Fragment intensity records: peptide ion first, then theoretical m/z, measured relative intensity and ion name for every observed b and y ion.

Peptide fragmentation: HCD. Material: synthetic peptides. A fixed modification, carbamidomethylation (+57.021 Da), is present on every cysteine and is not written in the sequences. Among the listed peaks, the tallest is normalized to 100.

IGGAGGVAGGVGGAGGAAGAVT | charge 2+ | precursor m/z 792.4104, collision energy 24
120.066, 11 <y1>
171.113, 15 <b2>
219.134, 89 <y2>
228.134, 36 <b3>
290.171, 8 <y3>
299.171, 33 <b4>
347.193, 14 <y4>
356.193, 10 <b5>
413.214, 9 <b6>
418.230, 16 <y5>
512.283, 56 <b7>
546.288, 4 <y7>
583.320, 52 <b8>
603.310, 17 <y8>
640.341, 14 <b9>
674.347, 29 <y9>
697.363, 16 <b10>
731.368, 6 <y10>
788.390, 36 <y11>
796.431, 77 <b11>
853.453, 15 <b12>
910.474, 14 <b13>
981.511, 96 <b14>
1001.501, 13 <y14>
1038.533, 18 <b15>
1072.538, 16 <y15>
1095.554, 37 <b16>
1166.591, 55 <b17>
1237.628, 35 <b18>
1285.650, 6 <y18>
1294.650, 27 <b19>
1365.687, 100 <b20>

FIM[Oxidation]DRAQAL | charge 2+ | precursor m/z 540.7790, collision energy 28
132.102, 11 <y1>
203.139, 20 <y2>
261.160, 23 <b2>
331.198, 1 <y3>
375.684, 1 <b6²⁺>
408.195, 5 <b3>
410.703, 3 <y7²⁺>
439.713, 22 <b7²⁺>
467.245, 10 <y8²⁺>
475.232, 15 <b8²⁺>
523.222, 1 <b4>
558.336, 4 <y5>
673.363, 18 <y6>
679.323, 4 <b5>
750.360, 7 <b6>
820.398, 100 <y7>
878.419, 26 <b7>
933.482, 7 <y8>
949.456, 13 <b8>

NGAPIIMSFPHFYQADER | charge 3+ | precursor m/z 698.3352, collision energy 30
172.072, 73 <b2>
175.119, 17 <y1>
243.109, 100 <b3>
304.162, 74 <y2>
490.226, 7 <y4>
533.241, 5 <y8²⁺>
581.767, 37 <y9²⁺>
618.284, 25 <y5>
655.302, 10 <y10²⁺>
698.818, 26 <y11²⁺>
764.338, 46 <y12²⁺>
781.348, 20 <y6>
784.402, 15 <b8>
820.880, 85 <y13²⁺>
877.422, 25 <y14²⁺>
925.948, 97 <y15²⁺>
928.416, 25 <y7>
1065.475, 12 <y8>
1162.528, 86 <y9>
1309.596, 15 <y10>
1396.628, 17 <y11>
1527.669, 7 <y12>

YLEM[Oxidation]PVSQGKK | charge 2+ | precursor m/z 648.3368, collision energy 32
147.113, 12 <y1>
277.155, 41 <b2>
332.229, 9 <y3>
372.224, 5 <y7²⁺>
406.197, 26 <b3>
445.742, 6 <y8²⁺>
460.288, 5 <y4>
510.263, 11 <y9²⁺>
547.320, 23 <y5>
553.233, 9 <b4>
566.805, 11 <y10²⁺>
646.388, 5 <y6>
743.441, 100 <y7>
890.476, 18 <y8>
1019.519, 30 <y9>

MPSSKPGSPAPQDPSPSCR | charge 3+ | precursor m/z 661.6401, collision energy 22
175.119, 1 <y1>
229.101, 4 <b2>
260.121, 1 <y4²⁺>
316.133, 2 <b3>
352.163, 18 <y6²⁺>
386.687, 1 <b8²⁺>
403.165, 1 <b4>
409.677, 4 <y7²⁺>
435.213, 1 <b9²⁺>
470.731, 19 <b10²⁺>
519.234, 10 <y4>
522.232, 100 <y9²⁺>
531.260, 7 <b5>
583.287, 11 <b12²⁺>
606.266, 10 <y5>
606.277, 10 <y11²⁺>
640.801, 55 <b13²⁺>
649.793, 1 <y12²⁺>
689.327, 1 <b14²⁺>
703.319, 62 <y6>
726.830, 10 <y14²⁺>
732.843, 3 <b15²⁺>
772.366, 5 <b8>
790.878, 1 <y15²⁺>
818.346, 19 <y7>
834.394, 3 <y16²⁺>
869.419, 1 <b9>
877.910, 15 <y17²⁺>
926.436, 30 <y18²⁺>
940.456, 46 <b10>
946.405, 5 <y8>
1043.458, 15 <y9>
1114.495, 1 <y10>
1165.567, 1 <b12>
1280.594, 8 <b13>

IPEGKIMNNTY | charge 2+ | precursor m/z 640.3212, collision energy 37
182.081, 100 <y1>
211.144, 20 <b2>
283.129, 68 <y2>
470.731, 24 <y8²⁺>
525.303, 76 <b5>
940.456, 26 <y8>
1069.498, 18 <y9>

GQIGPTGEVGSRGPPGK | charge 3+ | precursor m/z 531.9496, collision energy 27
147.113, 2 <y1>
186.087, 45 <b2>
204.134, 1 <y2>
228.134, 1 <y5²⁺>
299.171, 6 <b3>
356.193, 3 <b4>
378.212, 1 <y8²⁺>
398.240, 1 <y4>
427.746, 2 <y9²⁺>
455.261, 1 <y5>
492.267, 1 <y10²⁺>
520.778, 4 <y11²⁺>
571.302, 3 <y12²⁺>
611.315, 1 <b7>
619.828, 36 <y13²⁺>
648.339, 100 <y14²⁺>
698.394, 1 <y7>
704.881, 58 <y15²⁺>
755.416, 4 <y8>
854.484, 3 <y9>
983.527, 1 <y10>
1040.548, 2 <y11>
1141.596, 1 <y12>

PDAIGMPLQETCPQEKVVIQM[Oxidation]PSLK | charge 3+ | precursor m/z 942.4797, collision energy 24
213.087, 10 <b2>
284.124, 28 <b3>
397.208, 20 <b4>
444.282, 5 <y4>
454.230, 8 <b5>
579.849, 3 <y10²⁺>
585.270, 39 <b6>
644.371, 2 <y11²⁺>
719.376, 4 <y6>
756.926, 7 <y13²⁺>
832.460, 3 <y7>
836.942, 2 <y14²⁺>
887.466, 8 <y15²⁺>
898.421, 3 <b16²⁺>
923.466, 5 <b9>
951.987, 6 <y16²⁺>
1016.016, 5 <y17²⁺>
1030.597, 3 <y9>
1072.558, 3 <y18²⁺>
1121.084, 100 <y19²⁺>
1186.605, 13 <y20²⁺>
1215.115, 45 <y21²⁺>
1271.657, 7 <y22²⁺>
1307.176, 3 <y23²⁺>
1313.586, 3 <b12>
1364.690, 3 <y24²⁺>

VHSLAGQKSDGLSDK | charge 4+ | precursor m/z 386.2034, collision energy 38
147.113, 72 <y1>
237.135, 100 <b2>
262.140, 41 <y2>
324.167, 53 <b3>
349.172, 77 <y3>
369.188, 54 <y11³⁺>
437.251, 15 <b4>
462.256, 9 <y4>
508.288, 8 <b5>
519.277, 13 <y5>
634.304, 3 <y6>
693.368, 3 <b7>
721.336, 13 <y7>
849.431, 4 <y8>

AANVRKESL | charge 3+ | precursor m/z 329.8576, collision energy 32
132.102, 100 <y1>
143.081, 36 <b2>
219.134, 93 <y2>
366.224, 17 <y6²⁺>
423.246, 49 <y7²⁺>
428.735, 6 <b8²⁺>
458.764, 71 <y8²⁺>
476.271, 17 <y4>
632.373, 68 <y5>
731.441, 77 <y6>
845.484, 33 <y7>
856.464, 42 <b8>

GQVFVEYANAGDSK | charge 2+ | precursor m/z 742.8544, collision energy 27
147.113, 1 <y1>
186.087, 100 <b2>
234.145, 8 <y2>
285.156, 62 <b3>
349.172, 3 <y3>
406.193, 10 <y4>
432.224, 20 <b4>
477.230, 10 <y5>
527.246, 2 <y10²⁺>
531.293, 10 <b5>
591.273, 20 <y6>
600.780, 2 <y11²⁺>
650.314, 3 <y12²⁺>
660.335, 5 <b6>
662.310, 26 <y7>
714.344, 1 <y13²⁺>
823.398, 2 <b7>
825.374, 45 <y8>
894.436, 2 <b8>
954.416, 82 <y9>
1053.485, 65 <y10>
1079.516, 1 <b10>
1200.553, 77 <y11>
1299.622, 22 <y12>

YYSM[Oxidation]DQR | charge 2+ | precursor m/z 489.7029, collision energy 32
175.119, 6 <y1>
303.178, 55 <y2>
326.640, 3 <y5²⁺>
327.134, 11 <b2>
408.171, 4 <y6²⁺>
414.166, 2 <b3>
418.204, 7 <y3>
565.240, 9 <y4>
652.272, 100 <y5>
815.335, 26 <y6>

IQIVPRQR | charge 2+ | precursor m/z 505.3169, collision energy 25
175.119, 43 <y1>
242.150, 100 <b2>
278.669, 15 <y4²⁺>
303.178, 16 <y2>
328.204, 11 <y5²⁺>
355.234, 58 <b3>
384.746, 21 <y6²⁺>
448.775, 47 <y7²⁺>
454.302, 20 <b4>
556.331, 53 <y4>
655.400, 17 <y5>
707.456, 7 <b6>
768.484, 41 <y6>
835.515, 20 <b7>